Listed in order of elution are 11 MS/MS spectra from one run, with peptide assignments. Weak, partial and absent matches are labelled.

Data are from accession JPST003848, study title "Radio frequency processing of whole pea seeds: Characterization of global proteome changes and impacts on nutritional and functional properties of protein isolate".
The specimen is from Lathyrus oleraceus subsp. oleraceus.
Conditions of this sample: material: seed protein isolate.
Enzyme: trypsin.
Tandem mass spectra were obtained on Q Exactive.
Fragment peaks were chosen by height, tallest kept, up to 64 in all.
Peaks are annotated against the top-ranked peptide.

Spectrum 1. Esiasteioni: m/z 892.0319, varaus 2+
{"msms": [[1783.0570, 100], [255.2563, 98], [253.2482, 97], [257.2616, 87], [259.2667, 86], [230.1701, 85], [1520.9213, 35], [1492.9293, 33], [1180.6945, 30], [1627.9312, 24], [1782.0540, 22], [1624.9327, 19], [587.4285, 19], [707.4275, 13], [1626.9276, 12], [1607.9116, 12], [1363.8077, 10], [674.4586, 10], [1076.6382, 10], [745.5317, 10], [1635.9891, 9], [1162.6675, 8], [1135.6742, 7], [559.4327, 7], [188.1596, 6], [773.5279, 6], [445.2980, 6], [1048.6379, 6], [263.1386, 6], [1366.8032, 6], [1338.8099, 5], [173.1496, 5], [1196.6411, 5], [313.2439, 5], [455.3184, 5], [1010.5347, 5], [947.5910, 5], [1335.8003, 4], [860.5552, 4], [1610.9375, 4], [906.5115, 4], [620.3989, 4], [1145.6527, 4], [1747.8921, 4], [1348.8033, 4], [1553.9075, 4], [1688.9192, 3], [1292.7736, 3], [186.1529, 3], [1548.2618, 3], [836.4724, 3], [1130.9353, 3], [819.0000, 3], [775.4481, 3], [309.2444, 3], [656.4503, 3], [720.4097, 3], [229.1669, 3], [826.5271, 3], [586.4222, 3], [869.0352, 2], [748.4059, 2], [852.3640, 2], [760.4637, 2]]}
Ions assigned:
y(2) +PF 263.1386
y(3) +K(tmt) 620.3989
y(4) +S 707.4275
y(5) +E 836.4724
y(7) +SS 1010.5347
y(9) +SV 1196.6411
b(1) +(tmt)-K(tmt) 587.4285
b(2) +S 674.4586
b(3) +V 773.5279
b(4) +S 860.5552
b(5) +S 947.5910
b(6) +E 1076.6382
b(8) +SK(tmt) 1520.9213
b(2)-18 656.4503
b(7)-18 1145.6527
a(1) 559.4327
a(3) 745.5317
a(6) 1048.6379
a(8) 1492.9293
parent 1783.0570
tag ion 230.1701
Proposed sequence: (tmt)-K(tmt)SVSSESK(tmt)PF
Certainty: 90%

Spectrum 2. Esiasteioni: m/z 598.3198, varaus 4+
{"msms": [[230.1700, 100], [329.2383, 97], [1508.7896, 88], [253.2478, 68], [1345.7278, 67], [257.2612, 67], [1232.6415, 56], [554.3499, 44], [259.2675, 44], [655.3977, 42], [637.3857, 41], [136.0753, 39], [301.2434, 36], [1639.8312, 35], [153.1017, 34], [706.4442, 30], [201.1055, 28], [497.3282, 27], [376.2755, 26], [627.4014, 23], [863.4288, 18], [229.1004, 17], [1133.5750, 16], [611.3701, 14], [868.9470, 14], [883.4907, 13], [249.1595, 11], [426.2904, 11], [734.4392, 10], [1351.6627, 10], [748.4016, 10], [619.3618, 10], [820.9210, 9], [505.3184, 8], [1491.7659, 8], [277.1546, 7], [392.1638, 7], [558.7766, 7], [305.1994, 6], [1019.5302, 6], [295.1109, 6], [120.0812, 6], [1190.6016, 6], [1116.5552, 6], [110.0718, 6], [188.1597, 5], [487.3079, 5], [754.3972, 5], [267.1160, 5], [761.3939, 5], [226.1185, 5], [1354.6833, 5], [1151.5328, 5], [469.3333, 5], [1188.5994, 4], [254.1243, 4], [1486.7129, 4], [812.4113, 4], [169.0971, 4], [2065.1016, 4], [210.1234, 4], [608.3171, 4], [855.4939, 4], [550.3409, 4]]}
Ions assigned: nothing assigned
Proposed sequence: not identified

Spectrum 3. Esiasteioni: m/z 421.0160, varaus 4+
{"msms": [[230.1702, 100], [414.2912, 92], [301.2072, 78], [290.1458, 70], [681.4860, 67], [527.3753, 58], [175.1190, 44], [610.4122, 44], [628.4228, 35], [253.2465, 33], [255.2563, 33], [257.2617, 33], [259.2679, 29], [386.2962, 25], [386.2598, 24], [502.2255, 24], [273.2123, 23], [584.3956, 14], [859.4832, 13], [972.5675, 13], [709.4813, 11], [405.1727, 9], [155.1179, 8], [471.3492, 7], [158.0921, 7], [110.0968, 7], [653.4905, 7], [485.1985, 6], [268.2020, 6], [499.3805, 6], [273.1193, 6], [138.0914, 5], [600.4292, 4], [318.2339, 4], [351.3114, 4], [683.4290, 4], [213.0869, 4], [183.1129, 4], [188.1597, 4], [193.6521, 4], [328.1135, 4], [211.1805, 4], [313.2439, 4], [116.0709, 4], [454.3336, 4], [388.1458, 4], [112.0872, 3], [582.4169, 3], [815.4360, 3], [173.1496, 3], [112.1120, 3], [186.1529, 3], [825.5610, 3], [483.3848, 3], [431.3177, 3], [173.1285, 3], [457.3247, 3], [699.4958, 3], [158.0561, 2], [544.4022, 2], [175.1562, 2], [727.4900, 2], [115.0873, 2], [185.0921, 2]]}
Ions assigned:
y(1) +R 175.1190
y(2) +D 290.1458
y(3) +D 405.1727
y(4) +P 502.2255
y(5) +K(tmt) 859.4832
y(6) +L 972.5675
b(1) +(tmt)-A 301.2072
b(2) +I 414.2912
b(3) +L 527.3753
b(4) +T(-h2o) 610.4122
b(5) +V 709.4813
y(1)-17 158.0921
y(2)-17 273.1193
y(3)-17 388.1458
y(4)-17 485.1985
a(1) 273.2123
a(2) 386.2962
a(3) 499.3805
a(4) 582.4169
a(5) 681.4860
internal T(-h2o)V-28 155.1179
internal T(-h2o)V 183.1129
internal PD-28 185.0921
internal PD 213.0869
internal PDD 328.1135
internal LK(tmt) 471.3492
internal LK(tmt)PD 683.4290
R-17 immonium 112.0872
tag ion 230.1702
Proposed sequence: (tmt)-AILT(-h2o)VLK(tmt)PDDR
Certainty: 55%
Other possibilities: other (45%)

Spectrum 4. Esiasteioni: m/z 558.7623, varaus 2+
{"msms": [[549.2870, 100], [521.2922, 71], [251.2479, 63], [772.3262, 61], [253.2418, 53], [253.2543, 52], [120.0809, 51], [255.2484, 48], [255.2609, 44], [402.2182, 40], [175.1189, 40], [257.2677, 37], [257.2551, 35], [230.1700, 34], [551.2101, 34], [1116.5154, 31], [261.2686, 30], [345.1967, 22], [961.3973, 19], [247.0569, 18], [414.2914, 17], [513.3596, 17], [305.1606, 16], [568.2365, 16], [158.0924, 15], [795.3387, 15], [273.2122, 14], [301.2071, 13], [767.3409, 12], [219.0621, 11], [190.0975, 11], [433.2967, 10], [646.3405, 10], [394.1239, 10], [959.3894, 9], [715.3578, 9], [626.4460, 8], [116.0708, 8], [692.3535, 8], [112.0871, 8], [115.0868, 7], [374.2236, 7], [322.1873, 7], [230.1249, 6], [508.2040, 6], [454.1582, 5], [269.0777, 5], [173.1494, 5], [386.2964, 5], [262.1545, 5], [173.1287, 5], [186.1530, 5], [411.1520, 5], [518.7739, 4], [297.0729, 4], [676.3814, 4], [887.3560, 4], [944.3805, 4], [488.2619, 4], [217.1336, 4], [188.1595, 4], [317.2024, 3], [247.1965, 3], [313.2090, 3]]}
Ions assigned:
y(1) +R 175.1189
y(2) +F 322.1873
y(4) +PC[+45.9877] 568.2365
y(6) +GF 772.3262
b(1) +[+229.1629]-N[+0.9840] 345.1967
b(2) +G 402.2182
b(3) +F 549.2870
b(4) +P 646.3405
b(5) +C[+45.9877] 795.3387
y(1)-17 158.0924
y(2)-17 305.1606
y(3)-17 454.1582
y(4)-17 551.2101
a(1) 317.2024
a(2) 374.2236
a(3) 521.2922
a(5) 767.3409
parent 1116.5154
internal PC[+45.9877]-28 219.0621
internal PC[+45.9877] 247.0569
internal C[+45.9877]F-28 269.0777
internal C[+45.9877]F 297.0729
internal FPC[+45.9877] 394.1239
R-17 immonium 112.0871
F immonium 120.0809
tag ion 230.1700
Proposed sequence: [+229.1629]-N[+0.9840]GFPC[+45.9877]FR
Certainty: 90%

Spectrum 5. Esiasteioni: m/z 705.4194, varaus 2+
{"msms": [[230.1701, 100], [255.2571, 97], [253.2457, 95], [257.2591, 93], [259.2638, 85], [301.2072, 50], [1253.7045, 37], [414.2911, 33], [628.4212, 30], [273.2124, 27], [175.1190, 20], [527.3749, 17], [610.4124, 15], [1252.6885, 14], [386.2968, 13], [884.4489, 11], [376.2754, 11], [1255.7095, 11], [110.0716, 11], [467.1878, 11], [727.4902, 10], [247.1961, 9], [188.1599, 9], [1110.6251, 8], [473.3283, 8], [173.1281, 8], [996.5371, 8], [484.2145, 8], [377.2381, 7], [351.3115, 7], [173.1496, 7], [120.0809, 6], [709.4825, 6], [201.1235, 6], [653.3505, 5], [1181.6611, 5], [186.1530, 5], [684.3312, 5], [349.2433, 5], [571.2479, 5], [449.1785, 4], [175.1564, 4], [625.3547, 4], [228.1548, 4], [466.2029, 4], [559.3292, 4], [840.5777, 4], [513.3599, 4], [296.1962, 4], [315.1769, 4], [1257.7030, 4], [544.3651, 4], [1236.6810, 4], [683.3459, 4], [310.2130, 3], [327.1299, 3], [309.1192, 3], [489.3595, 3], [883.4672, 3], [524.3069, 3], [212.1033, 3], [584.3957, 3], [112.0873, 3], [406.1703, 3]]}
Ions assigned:
y(1) +R 175.1190
y(6) 683.3459
y(8) +TV 883.4672
y(9) +L 996.5371
b(1) +(tmt)-A 301.2072
b(2) +I 414.2911
b(3) +L 527.3749
b(4) +T 628.4212
b(5) +V 727.4902
b(6) +L 840.5777
y(4)-17 466.2029
b(4)-18 610.4124
b(5)-18 709.4825
a(1) 273.2124
a(2) 386.2968
internal PND(-h2o) 309.1192
R-17 immonium 112.0873
tag ion 230.1701
Proposed sequence: (tmt)-AILTVLSPND(-h2o)R
Certainty: 50%
Other possibilities: (tmt)-AILTVLS(-h2o)PNDR (35%)
The fragments leave the site open.

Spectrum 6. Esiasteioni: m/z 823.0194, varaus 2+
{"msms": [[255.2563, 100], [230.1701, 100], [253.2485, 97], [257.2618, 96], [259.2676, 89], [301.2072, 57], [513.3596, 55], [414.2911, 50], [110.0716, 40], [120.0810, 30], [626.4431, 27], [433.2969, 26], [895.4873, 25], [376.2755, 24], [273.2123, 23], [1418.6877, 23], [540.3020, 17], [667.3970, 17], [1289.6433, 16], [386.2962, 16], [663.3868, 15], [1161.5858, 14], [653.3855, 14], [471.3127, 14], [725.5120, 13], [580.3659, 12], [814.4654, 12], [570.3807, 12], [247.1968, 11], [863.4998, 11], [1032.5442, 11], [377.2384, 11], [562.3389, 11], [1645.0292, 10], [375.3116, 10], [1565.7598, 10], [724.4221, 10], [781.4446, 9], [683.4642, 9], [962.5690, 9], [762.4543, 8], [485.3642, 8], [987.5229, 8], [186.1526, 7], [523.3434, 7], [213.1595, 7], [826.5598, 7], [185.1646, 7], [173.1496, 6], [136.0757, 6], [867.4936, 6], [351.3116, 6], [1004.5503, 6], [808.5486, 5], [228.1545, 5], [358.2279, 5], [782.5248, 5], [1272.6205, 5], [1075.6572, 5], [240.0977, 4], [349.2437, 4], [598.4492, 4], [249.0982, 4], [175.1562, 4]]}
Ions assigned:
y(2) +K(tmt)G 433.2969
b(1) +(tmt)-A 301.2072
b(2) +I 414.2911
b(3) +V 513.3596
b(4) +I 626.4431
b(5) +V 725.5120
b(6) +T 826.5598
b(6)-18 808.5486
a(1) 273.2123
a(2) 386.2962
a(3) 485.3642
a(4) 598.4492
parent 1645.0292
tag ion 230.1701
Proposed sequence: (tmt)-AIVIVTVTEGK(tmt)G
Certainty: 98%

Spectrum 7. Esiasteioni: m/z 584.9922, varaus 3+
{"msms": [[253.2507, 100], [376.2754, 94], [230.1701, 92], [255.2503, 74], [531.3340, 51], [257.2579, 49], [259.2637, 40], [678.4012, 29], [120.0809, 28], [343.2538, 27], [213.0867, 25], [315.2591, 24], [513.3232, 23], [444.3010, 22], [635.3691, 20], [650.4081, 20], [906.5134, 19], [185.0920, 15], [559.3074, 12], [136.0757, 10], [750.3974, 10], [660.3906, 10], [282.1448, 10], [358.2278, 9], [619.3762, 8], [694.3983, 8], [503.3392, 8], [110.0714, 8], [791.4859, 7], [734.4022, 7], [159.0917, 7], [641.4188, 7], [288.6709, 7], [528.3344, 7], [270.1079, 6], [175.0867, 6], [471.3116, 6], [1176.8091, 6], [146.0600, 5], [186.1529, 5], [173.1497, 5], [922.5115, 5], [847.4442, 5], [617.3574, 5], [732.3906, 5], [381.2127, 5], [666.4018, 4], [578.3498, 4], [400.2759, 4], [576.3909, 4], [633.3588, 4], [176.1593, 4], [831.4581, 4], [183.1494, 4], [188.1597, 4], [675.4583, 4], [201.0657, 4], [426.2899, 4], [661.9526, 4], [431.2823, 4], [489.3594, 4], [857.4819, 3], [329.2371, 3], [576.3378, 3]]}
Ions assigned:
y(1) +K(tmt) 376.2754
y(2) +W(ox) 578.3498
y(3) +G 635.3691
y(4) +D 750.3974
y(5) +P 847.4442
b(1) +(tmt)-I 343.2538
b(2) +T 444.3010
b(3) +S 531.3340
b(4) +F 678.4012
b(5) +L 791.4859
b(6) +D 906.5134
y(3)-18 617.3574
y(4)-18 732.3906
b(2)-18 426.2899
b(3)-18 513.3232
b(4)-18 660.3906
a(1) 315.2591
a(3) 503.3392
a(4) 650.4081
internal PDG 270.1079
F immonium 120.0809
W immonium 159.0917
tag ion 230.1701
Proposed sequence: (tmt)-ITSFLDPDGW(ox)K(tmt)
Certainty: 75%
Other possibilities: other (25%)

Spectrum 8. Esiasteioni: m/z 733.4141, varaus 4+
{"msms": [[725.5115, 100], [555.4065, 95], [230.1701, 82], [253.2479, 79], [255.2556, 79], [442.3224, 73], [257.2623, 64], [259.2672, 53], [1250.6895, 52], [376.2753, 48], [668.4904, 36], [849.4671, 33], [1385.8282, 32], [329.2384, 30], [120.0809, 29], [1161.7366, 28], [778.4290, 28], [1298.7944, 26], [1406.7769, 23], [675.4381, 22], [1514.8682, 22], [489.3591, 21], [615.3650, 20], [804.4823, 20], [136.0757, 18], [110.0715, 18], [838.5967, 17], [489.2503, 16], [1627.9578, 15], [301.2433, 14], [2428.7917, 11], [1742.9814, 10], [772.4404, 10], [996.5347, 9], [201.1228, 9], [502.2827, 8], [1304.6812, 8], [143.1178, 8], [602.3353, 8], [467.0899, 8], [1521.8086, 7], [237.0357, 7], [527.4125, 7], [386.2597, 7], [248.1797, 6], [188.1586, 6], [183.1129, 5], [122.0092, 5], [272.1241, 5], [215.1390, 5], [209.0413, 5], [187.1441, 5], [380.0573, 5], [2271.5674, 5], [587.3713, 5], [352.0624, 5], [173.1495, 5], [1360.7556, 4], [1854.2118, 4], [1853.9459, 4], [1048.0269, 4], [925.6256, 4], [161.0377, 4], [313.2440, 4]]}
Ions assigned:
y(1) +K(tmt) 376.2753
y(8) 1250.6895
y(10) +GV 1406.7769
y(11) +D 1521.8086
b(3) +(tmt)-GQS 502.2827
b(4) +I 615.3650
b(5) +Y 778.4290
b(6) +A 849.4671
b(7) +F 996.5347
a(4) 587.3713
F immonium 120.0809
Y immonium 136.0757
tag ion 230.1701
Proposed sequence: (tmt)-GQSIYAFVTLVDGVPYSEELRK(tmt) selected as M+1
Certainty: 90%

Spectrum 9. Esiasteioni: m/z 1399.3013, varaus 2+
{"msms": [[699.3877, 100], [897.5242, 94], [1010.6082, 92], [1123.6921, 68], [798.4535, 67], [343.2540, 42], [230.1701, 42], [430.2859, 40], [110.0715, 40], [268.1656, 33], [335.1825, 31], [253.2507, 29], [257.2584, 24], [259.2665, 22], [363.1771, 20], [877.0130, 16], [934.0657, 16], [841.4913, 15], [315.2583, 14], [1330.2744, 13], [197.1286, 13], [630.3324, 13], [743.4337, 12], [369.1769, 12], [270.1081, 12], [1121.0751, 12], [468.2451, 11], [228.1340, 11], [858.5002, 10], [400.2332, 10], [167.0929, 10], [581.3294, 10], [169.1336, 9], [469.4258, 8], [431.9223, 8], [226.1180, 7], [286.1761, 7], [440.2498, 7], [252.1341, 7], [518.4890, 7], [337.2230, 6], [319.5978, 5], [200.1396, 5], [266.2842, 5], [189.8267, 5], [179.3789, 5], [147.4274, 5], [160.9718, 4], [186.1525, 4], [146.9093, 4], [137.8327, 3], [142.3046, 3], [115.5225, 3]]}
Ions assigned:
b(1) +(tmt)-L 343.2540
b(2) +S 430.2859
b(5) +PGD 699.3877
b(6) +V 798.4535
b(7) +V 897.5242
b(8) +I 1010.6082
b(9) +I 1123.6921
b(13)(2+) 743.4337
b(15)(2+) +PV 841.4913
b(16)(2+) +A 877.0130
a(1) 315.2583
internal PV-28 169.1336
internal PV 197.1286
internal NL-28 200.1396
internal PAG 226.1180
internal NL 228.1340
internal PVA 268.1656
internal PGD 270.1081
internal AIT 286.1761
internal PAGH 363.1771
internal PGDV 369.1769
internal PGDVV 468.2451
internal PGDVVI 581.3294
H immonium 110.0715
tag ion 230.1701
Proposed sequence: (tmt)-LSPGDVVIIPAGHPVAITASSNLNLL
Certainty: 90%

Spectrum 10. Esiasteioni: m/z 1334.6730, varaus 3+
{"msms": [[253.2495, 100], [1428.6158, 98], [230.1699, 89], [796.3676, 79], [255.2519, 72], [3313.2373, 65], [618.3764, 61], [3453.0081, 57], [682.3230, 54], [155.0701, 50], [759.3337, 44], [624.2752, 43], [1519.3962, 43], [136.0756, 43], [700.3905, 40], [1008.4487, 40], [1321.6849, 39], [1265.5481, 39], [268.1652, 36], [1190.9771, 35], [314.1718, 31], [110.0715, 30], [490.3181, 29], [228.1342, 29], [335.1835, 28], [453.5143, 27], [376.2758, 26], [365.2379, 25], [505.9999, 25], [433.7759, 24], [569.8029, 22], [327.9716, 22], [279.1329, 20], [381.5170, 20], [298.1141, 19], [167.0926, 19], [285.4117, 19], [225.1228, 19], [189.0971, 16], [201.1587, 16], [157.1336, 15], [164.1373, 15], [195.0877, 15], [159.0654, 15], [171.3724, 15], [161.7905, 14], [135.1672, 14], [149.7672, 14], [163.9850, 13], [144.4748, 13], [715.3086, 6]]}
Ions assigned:
y(1) +K(tmt) 376.2758
y(2) +N 490.3181
y(3) +Q 618.3764
b(4) 682.3230
b(5) +N 796.3676
b(7) +PD 1008.4487
b(10)-18 1265.5481
b(11)-18 1428.6158
a(1) 365.2379
internal LGG 228.1342
internal ALE 314.1718
Y immonium 136.0756
tag ion 230.1699
Proposed sequence: (tmt)-YSSDNPDSSTYAAGLALEALGGVISLASSEIDQNK(tmt)
Certainty: 60%
Other possibilities: other (40%)

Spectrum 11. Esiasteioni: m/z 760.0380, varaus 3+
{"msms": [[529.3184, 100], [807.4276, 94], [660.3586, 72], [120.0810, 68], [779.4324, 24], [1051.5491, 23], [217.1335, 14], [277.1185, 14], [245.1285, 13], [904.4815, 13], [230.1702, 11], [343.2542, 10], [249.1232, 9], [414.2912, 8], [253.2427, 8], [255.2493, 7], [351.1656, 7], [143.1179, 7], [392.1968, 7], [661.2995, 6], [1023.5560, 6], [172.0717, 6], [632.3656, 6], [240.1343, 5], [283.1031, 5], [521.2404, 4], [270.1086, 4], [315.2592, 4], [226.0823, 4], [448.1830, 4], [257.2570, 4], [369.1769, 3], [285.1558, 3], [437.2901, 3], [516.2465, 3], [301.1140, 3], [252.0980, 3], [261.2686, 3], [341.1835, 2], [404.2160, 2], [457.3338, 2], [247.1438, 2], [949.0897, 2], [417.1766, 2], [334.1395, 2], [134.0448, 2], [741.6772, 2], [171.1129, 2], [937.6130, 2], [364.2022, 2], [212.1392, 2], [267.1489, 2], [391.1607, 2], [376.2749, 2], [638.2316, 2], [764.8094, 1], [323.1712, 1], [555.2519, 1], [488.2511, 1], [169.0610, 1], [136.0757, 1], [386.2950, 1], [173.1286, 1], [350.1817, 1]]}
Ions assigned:
y(1) +D 134.0448
b(1) +(tmt)-I 343.2542
b(2) +A 414.2912
b(3) +D 529.3184
b(4) +M 660.3586
b(5) +F 807.4276
b(6) +P 904.4815
b(7) +F 1051.5491
a(1) 315.2592
a(2) 386.2950
a(4) 632.3656
a(5) 779.4324
a(7) 1023.5560
internal GI-28 143.1179
internal GI 171.1129
internal NG 172.0717
internal FP-28 217.1335
internal FP 245.1285
internal VF 247.1438
internal FE-28 249.1232
internal FE 277.1185
internal ENG-18 283.1031
internal NGI 285.1558
internal ENG 301.1140
internal FEG 334.1395
internal FEN 391.1607
internal FPF 392.1968
internal FENG 448.1830
internal PFFE 521.2404
F immonium 120.0810
tag ion 230.1702
Proposed sequence: (tmt)-IADMFPFFEGTVFENGID
Certainty: 90%